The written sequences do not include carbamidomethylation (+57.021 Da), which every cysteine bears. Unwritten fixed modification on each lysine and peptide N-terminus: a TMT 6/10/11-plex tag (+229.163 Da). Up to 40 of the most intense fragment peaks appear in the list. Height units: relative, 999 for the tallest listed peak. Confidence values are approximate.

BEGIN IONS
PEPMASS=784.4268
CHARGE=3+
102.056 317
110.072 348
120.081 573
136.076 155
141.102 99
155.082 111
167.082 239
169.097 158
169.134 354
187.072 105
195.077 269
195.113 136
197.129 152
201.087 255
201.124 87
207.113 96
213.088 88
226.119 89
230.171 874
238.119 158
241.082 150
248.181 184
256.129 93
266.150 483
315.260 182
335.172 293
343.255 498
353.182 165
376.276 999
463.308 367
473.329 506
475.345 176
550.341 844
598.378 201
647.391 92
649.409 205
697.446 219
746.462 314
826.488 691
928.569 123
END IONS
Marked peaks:
376.276 → y1+
463.308 → y2+
550.341 → y3+
649.409 → y4+
746.462 → y5+
343.255 → b1+
598.378 → b4+
697.446 → b5+
826.488 → b6+
928.569 → y7-H3PO4+
315.260 → a1+
141.102 → internal PA-CO
155.082 → internal PG
169.097 → internal PA
169.134 → internal PV-CO
195.113 → internal PP
197.129 → internal PV
201.124 → internal TV
238.119 → internal PGT-H2O
256.129 → internal PGT
266.150 → internal PPA
353.182 → internal PPAS
102.056 → imm E
120.081 → imm F
230.171 → intact tag
Likeliest peptide: LPGTVEPPASFLS[+79.9663]PVSSK
Assignment confidence: 95%
Modifications: phosphorylation on S13 | Monoisotopic mass: 2350.2591 Da | Mass error: -0.2 ppm | Share of listed intensity explained: 73% | Bond coverage: 9 of 17 | Taxon: Homo sapiens

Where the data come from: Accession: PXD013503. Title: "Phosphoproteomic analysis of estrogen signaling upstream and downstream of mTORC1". organism=Homo sapiens. Sample details: strain: MCF-7; material: cells; mixed conditions: estrogen; estrogen plus rapamycin. These spectra were measured on Q Exactive.